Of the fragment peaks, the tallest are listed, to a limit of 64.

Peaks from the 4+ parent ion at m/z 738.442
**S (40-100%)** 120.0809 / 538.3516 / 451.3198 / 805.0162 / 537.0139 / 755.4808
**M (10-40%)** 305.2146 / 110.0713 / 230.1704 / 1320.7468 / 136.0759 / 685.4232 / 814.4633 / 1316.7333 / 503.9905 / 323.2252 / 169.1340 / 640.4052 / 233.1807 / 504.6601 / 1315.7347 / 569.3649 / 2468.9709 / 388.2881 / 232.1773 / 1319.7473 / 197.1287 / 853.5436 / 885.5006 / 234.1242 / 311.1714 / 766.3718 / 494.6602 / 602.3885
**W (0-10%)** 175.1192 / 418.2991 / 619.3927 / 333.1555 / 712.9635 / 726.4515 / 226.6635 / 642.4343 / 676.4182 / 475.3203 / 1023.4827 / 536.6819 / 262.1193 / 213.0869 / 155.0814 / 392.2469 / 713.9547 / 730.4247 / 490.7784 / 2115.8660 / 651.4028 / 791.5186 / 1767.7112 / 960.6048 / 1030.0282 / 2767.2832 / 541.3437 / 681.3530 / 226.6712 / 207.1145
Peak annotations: {"451.32": "y1", "538.35": "y2", "685.42": "y3", "814.46": "y4", "885.50": "y5", "642.43": "b3++", "755.48": "b5++", "503.99": "b5+++", "805.02": "b6++", "537.01": "b6+++", "853.54": "b7++", "569.36": "b7+++", "602.39": "b8+++", "640.41": "b9+++", "169.13": "int. VP-CO", "197.13": "int. VP", "234.12": "int. NF-CO", "262.12": "int. NF", "311.17": "int. PVN", "333.16": "int. NFA", "120.08": "Imm-F", "305.21": "tag ion"}
Shortlist: {"(tmtpro)-K(tmtpro)K(tmtpro)NPEVPVNFAEFSK(tmtpro)": "99%"}
PTMs: a TMTpro tag on the N-terminus, a TMTpro tag on K1, a TMTpro tag on K2 and a TMTpro tag on K15
Molecular formula: C112[13C]28H224N24[15N]8O35
Calculated monoisotopic mass: 2949.7434 Da
Share of listed intensity explained: 54%
Protein: High mobility group protein B3 (HMGB3, O15347)
Location: 29-43
Taxon: Homo sapiens
Measured neutral mass: 2949.739 Da

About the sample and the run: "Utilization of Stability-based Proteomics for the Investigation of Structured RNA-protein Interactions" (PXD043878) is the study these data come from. Sample origin: Homo sapiens. Recorded for this sample: strain: LNCaP; material: nuclear lysate. Cleaved with trypsin. Instrument: Orbitrap Exploris 480 (fragmentation by HCD).